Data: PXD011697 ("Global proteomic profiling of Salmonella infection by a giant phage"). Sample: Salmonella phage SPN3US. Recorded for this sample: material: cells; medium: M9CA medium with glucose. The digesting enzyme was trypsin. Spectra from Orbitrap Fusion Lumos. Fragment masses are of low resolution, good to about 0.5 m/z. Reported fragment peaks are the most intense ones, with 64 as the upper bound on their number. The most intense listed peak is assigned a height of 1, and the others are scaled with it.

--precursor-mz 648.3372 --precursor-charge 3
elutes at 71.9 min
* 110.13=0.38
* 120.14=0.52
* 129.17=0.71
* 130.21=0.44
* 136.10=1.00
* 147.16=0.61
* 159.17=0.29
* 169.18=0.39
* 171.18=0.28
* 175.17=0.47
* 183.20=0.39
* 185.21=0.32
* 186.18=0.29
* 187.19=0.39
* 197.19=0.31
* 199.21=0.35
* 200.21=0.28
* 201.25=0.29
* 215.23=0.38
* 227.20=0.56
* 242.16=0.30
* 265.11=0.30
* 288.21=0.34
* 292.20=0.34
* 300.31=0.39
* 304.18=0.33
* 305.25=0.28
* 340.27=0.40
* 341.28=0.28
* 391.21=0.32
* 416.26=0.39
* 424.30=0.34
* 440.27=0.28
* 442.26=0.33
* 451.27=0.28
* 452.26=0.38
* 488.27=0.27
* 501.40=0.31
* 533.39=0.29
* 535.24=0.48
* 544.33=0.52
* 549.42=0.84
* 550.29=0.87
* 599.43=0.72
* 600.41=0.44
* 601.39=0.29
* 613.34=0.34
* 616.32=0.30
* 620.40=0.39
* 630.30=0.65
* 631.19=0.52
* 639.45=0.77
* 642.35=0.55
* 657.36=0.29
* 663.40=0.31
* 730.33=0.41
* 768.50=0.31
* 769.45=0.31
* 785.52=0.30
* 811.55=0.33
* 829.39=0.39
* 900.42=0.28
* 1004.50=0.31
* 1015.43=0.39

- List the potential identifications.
  #1 KPDFNQVVDGDALQLAGR - confident, 99%

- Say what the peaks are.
  - imm. F, 120.14
- b3²⁺, 171.18
- y1, 175.17
- y4, 416.26
- b4, 488.27
- y5, 544.33
- p-H2O³⁺, 642.35
- y6, 657.36
- b6, 730.33
- b7, 829.39
- y9, 900.42
- y10, 1015.43

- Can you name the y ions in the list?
  y1, y4, y5, y6, y9 and y10.

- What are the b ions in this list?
  b3, b4, b6 and b7.

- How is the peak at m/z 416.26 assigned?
  Ion y4 is the peak at m/z 416.26: the last 4 residues (LAGR), charge 1+.